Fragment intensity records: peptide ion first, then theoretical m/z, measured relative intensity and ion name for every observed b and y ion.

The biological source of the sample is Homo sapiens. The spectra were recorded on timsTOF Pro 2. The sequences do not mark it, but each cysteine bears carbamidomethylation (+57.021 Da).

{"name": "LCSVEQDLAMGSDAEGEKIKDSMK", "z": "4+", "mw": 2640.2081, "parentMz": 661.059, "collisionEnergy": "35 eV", "peakList": [[274.122,696,"b2"],[361.154,816,"b3"],[365.185,778,"y3"],[460.222,480,"b4"],[480.212,632,"y4"],[518.279,594,"y9++"],[589.265,999,"b5"],[608.307,253,"y5"],[675.832,645,"y12++"],[717.324,461,"b6"],[719.348,860,"y13++"],[721.391,183,"y6"],[747.859,386,"y14++"],[813.379,866,"y15++"],[832.351,133,"b7"],[848.898,759,"y16++"],[849.486,538,"y7"],[905.440,702,"y17++"],[945.435,329,"b8"],[1016.472,164,"b9"],[1017.461,455,"b19++"],[1026.982,120,"y19++"],[1035.550,247,"y9"],[1164.593,645,"y10"],[1235.630,310,"y11"]]}

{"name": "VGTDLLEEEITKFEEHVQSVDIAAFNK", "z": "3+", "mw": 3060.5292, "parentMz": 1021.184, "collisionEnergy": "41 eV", "peakList": [[408.224,573,"y3"],[479.261,705,"y4"],[486.256,461,"b5"],[550.298,636,"y5"],[596.322,880,"y11++"],[599.340,391,"b6"],[664.852,363,"y12++"],[728.383,999,"b7"],[729.373,726,"y13++"],[778.409,426,"y7"],[857.425,566,"b8"],[867.428,573,"b15++"],[867.428,643,"y15++"],[877.478,84,"y8"],[964.510,293,"y9"],[985.491,538,"b17++"],[986.468,63,"b9"],[1092.568,370,"y10"],[1093.037,608,"b19++"],[1103.063,566,"y19++"],[1142.571,573,"b20++"],[1167.584,259,"y20++"],[1191.637,335,"y11"],[1200.084,489,"b21++"],[1232.106,671,"y21++"],[1256.626,447,"b22++"],[1327.663,384,"b24++"],[1401.198,566,"b25++"],[1402.703,307,"y24++"],[1481.738,224,"y26++"]]}